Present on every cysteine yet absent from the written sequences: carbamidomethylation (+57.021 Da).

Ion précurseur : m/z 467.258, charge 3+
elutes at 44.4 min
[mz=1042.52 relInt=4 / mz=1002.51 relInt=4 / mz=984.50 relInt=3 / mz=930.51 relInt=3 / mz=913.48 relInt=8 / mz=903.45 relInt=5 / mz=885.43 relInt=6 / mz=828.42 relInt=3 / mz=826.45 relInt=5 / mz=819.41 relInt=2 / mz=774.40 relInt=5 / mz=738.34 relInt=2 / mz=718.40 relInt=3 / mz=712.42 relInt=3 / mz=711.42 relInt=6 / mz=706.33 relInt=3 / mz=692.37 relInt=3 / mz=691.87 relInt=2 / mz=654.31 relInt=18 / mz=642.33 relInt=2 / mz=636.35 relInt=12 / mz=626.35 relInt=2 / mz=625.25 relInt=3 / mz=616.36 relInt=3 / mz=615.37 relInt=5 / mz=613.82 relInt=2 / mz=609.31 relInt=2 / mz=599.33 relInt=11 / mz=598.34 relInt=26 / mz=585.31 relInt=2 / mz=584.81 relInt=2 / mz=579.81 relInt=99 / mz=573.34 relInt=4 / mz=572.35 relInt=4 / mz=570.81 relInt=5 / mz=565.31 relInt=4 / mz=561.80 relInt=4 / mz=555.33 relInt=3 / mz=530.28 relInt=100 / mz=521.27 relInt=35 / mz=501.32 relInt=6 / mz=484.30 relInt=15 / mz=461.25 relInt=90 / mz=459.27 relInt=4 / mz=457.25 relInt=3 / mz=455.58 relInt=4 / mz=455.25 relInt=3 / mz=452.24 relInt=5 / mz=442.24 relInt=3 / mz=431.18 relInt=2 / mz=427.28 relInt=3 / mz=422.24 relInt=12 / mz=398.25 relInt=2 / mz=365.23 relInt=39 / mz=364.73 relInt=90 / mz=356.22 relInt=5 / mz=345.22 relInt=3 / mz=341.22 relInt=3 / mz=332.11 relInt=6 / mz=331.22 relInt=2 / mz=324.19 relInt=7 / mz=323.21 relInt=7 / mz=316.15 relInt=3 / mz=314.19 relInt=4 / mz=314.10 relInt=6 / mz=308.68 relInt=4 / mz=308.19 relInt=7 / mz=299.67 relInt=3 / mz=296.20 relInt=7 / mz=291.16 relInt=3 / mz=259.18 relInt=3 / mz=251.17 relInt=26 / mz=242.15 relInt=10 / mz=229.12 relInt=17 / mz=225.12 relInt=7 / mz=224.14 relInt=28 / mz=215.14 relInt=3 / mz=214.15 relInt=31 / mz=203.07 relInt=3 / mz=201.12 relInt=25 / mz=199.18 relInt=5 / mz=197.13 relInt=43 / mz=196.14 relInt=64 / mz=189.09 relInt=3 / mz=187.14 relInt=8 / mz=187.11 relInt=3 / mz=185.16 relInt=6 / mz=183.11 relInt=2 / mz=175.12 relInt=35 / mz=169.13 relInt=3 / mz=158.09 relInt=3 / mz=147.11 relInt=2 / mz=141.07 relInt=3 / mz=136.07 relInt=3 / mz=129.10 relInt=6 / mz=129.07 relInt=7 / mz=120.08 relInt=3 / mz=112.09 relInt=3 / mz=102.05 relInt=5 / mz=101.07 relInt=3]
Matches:
#1 QLVESDINGLRR	fair, 80%
#2 QLVESDLNGLRR	speculative, 20%
Fragment ions under the best match: 530.28 = y9(2+), 579.81 = y10(2+), 364.73 = y6(2+), 461.25 = precursor-H2O(3+), 521.27 = y9-H2O(2+), 175.12 = y1, 214.15 = a2, 224.14 = b2-H2O, 251.17 = y4(2+), 598.34 = y5-NH3, 201.12 = int. VE-CO, 654.31 = b6-H2O, 229.12 = int. VE, 484.30 = y4-NH3, 636.35 = y11(2+), 422.24 = y7(2+), 242.15 = b2, 913.48 = y8-NH3, 225.12 = b2-NH3, 324.19 = b3-NH3, 308.19 = y5(2+), 323.21 = b3-H2O, 711.42 = y6-NH3, 501.32 = y4, 332.11 = int. ESD, 314.10 = int. ESD-H2O, 570.81 = y10-H2O(2+), 826.45 = y7-NH3, 102.05 = Imm-E, 356.22 = y6-NH3(2+), 615.37 = y5, 1042.52 = y9-NH3, 314.19 = y2-NH3, 101.07 = a1, 457.25 = y8-NH3(2+), 203.07 = int. SD, 930.51 = y8, 427.28 = y3-NH3, 112.09 = Imm-R-NH3, 341.22 = b3, 299.67 = y5-NH3(2+), 158.09 = y1-NH3, 316.15 = int. VES, 431.18 = int. VESD, 331.22 = y2

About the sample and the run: Cleaved with trypsin. For these measurements the instrument was Orbitrap Fusion Lumos.